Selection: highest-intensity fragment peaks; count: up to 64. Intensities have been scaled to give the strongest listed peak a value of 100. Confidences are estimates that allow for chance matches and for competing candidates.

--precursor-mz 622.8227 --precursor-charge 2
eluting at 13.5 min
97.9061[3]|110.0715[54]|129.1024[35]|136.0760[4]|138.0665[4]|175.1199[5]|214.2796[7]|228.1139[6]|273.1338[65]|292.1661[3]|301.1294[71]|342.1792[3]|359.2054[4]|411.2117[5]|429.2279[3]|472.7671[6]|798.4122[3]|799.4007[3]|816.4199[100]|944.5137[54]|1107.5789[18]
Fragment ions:
175.1199  y1
359.2054  y3
816.4199  y8
944.5137  y9
472.7671  y9(2+)
1107.5789  y10
301.1294  b2
429.2279  b3
342.1792  y3-NH3
798.4122  y8-H2O
799.4007  y8-NH3
411.2117  b3-H2O
273.1338  a2
292.1661  internal YK
110.0715  imm(H)
136.0760  imm(Y)
Interpretation: HYKPSSSVPSR
Posterior probability: 99%
Alternative assignments: -
Modified residues: none; Calculated mass: 1243.6309 Da; Error: -0.1 ppm; Cleavages seen: 5 of 10; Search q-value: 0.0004; Source protein: Methyltransferase type 11 domain-containing protein (DPMN_101365, A0A9D4R9N1); Position in protein: 88-98; Taxon: Dreissena polymorpha; Observed mass: 1243.631 Da

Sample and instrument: Sample species: Dreissena polymorpha. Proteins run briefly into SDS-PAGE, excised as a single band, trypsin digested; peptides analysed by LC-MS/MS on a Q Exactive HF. The sample was digested using trypsin.